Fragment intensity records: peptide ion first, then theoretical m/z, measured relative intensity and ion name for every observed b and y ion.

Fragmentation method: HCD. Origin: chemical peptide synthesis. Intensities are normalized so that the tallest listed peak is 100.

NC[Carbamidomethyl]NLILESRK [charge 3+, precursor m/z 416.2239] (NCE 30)
147.113;8 = y1
195.627;10 = y3^2
260.148;12 = y4^2
275.081;40 = b2
316.690;74 = y5^2
373.232;31 = y6^2
389.124;28 = b3
390.246;38 = y3
429.774;20 = y7^2
486.795;12 = y8^2
502.208;40 = b4
519.289;77 = y4
566.811;10 = y9^2
615.292;3 = b5
632.373;100 = y5
745.457;30 = y6
858.541;6 = y7
972.584;1 = y8

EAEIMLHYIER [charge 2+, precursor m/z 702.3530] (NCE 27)
175.119;17 = y1
201.087;9 = b2
304.162;6 = y2
330.130;52 = b3
415.730;7 = y6^2
417.246;7 = y3
443.214;16 = b4
481.250;15 = y7^2
537.792;31 = y8^2
574.254;17 = b5
580.309;36 = y4
602.313;20 = y9^2
637.832;31 = y10^2
717.368;83 = y5
824.397;6 = b7
830.452;66 = y6
961.492;100 = y7
987.460;8 = b8
1074.576;27 = y8
1203.619;10 = y9

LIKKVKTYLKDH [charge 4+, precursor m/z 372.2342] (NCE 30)
156.077;100 = y1
227.175;11 = b2
242.186;21 = b4^2
256.645;8 = y4^2
271.104;68 = y2
338.177;9 = y5^2
388.701;13 = y6^2
399.199;53 = y3
420.587;58 = y10^3
452.748;15 = y7^2
458.282;60 = y11^3
487.823;9 = b8^2
502.282;17 = y8^2
512.283;47 = y4
566.330;92 = y9^2
630.377;55 = y10^2
675.346;26 = y5
776.394;34 = y6
904.489;19 = y7
1003.557;11 = y8

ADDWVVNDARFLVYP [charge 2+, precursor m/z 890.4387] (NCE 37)
116.071;100 = y1
187.071;15 = b2
279.134;66 = y2
302.098;44 = b3
488.178;29 = b4
571.765;5 = b10^2
587.246;20 = b5
686.314;8 = b6
794.456;5 = y6
865.493;33 = y7
980.520;7 = y8
1094.563;18 = y9
1142.522;12 = b10
1193.631;36 = y10
1289.591;18 = b11
1292.700;15 = y11
1402.675;24 = b12
1501.743;12 = b13

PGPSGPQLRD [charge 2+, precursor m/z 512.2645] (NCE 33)
134.045;2 = y1
155.081;41 = b2
290.146;6 = y2
314.674;7 = y5^2
339.166;5 = b4
343.185;3 = y6^2
386.701;3 = y7^2
396.188;4 = b5
403.230;8 = y3
435.227;100 = y8^2
463.738;25 = y9^2
531.289;3 = y4
628.341;36 = y5
685.363;68 = y6
772.395;77 = y7
869.448;39 = y8
926.469;95 = y9

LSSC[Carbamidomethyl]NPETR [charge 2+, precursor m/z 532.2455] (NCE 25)
175.119;5 = y1
201.123;46 = b2
276.167;16 = y2
288.155;2 = b3
388.671;9 = y6^2
405.209;4 = y3
432.187;64 = y7^2
448.186;6 = b4
475.703;27 = y8^2
502.262;77 = y4
562.229;12 = b5
616.305;46 = y5
776.336;30 = y6
788.324;4 = b7
863.368;100 = y7
950.400;57 = y8

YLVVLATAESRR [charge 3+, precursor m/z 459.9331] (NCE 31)
175.119;7 = y1
277.155;17 = b2
360.193;2 = y6^2
376.223;3 = b3
395.712;8 = y7^2
418.252;2 = y3
452.254;23 = y8^2
501.788;40 = y9^2
551.322;100 = y10^2
607.864;21 = y11^2
618.332;1 = y5
719.379;3 = y6
790.417;3 = y7
903.501;2 = y8

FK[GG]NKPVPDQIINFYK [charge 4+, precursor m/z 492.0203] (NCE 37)
147.113;67 = y1
310.176;89 = y2
390.214;26 = b2
414.740;23 = b6^2
457.245;45 = y3
463.261;10 = y7^2
504.257;19 = b3
520.780;36 = b8^2
571.287;100 = y4
584.809;30 = b9^2
618.835;9 = y10^2
632.351;15 = b4
641.351;9 = b10^2
667.361;9 = y11^2
684.372;95 = y5
729.404;11 = b5
797.456;17 = y6
828.473;80 = b6
1040.541;13 = y8
1168.611;14 = b9

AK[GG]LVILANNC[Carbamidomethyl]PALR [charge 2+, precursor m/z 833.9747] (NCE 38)
175.119;37 = y1
314.182;19 = b2
427.266;28 = b3
456.293;28 = y4
526.335;11 = b4
616.324;15 = y5
730.366;9 = y6
844.409;28 = y7
915.447;65 = y8
1028.531;94 = y9
1141.615;100 = y10
1240.683;67 = y11
1353.767;68 = y12

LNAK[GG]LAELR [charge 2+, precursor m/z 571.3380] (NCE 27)
175.119;13 = y1
228.134;46 = b2
288.203;37 = y2
299.171;16 = b3
417.246;26 = y3
422.256;10 = y6^2
457.775;63 = y7^2
488.283;63 = y4
514.796;55 = y8^2
541.309;21 = b4
601.367;100 = y5
654.393;12 = b5
725.430;6 = b6
843.505;36 = y6
854.473;8 = b7
914.542;65 = y7
967.557;3 = b8
1028.585;10 = y8

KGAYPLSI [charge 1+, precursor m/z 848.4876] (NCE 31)
186.124;2 = b2
219.134;6 = y2
257.161;5 = b3
332.218;2 = y3
420.224;100 = b4
429.271;55 = y4
517.277;7 = b5
592.334;16 = y5
630.361;25 = b6
717.393;18 = b7
720.393;1 = y7

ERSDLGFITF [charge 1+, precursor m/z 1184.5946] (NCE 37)
166.086;7 = y1
267.134;12 = y2
286.151;29 = b2
373.183;22 = b3
488.210;100 = b4
658.315;14 = b6
805.384;13 = b7
918.468;8 = b8
1019.516;16 = b9
1055.552;12 = y9